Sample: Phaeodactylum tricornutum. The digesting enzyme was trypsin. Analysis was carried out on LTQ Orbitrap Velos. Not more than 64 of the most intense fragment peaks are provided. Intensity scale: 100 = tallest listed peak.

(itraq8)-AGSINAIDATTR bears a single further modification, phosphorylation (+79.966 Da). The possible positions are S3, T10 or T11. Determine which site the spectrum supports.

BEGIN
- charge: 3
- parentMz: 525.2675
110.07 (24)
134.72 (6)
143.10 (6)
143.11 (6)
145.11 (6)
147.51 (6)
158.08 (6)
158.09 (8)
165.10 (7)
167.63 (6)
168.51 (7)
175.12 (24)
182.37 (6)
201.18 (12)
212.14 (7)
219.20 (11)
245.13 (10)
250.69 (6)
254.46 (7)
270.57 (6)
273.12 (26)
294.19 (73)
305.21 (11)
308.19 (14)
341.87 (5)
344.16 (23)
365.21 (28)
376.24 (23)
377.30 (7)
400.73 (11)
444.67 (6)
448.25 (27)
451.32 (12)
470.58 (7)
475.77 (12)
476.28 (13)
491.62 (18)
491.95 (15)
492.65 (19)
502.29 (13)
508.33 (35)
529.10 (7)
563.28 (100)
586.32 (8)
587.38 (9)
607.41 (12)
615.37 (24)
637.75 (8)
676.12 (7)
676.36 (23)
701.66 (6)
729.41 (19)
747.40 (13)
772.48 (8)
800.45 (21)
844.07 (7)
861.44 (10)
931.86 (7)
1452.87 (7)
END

y4 at 448.25, y5 at 563.28 and y6 at 676.36 will fit S3 but will not fit T10. Compatible with y4 at 448.25, y5 at 563.28 and y6 at 676.36: S3. Not compatible: T11. Localized to S3: (itraq8)-AGS(ph)INAIDATTR.

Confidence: almost certain, 99%
Assigned peaks: 158.09 [y1-NH3], 175.12 [y1], 305.21 [cleaved tag], 376.24 [b1], 448.25 [y4], 502.29 [b3-H3PO4], 563.28 [y5], 676.36 [y6], 729.41 [b5-H3PO4], 747.40 [y7], 800.45 [b6-H3PO4], 861.44 [y8]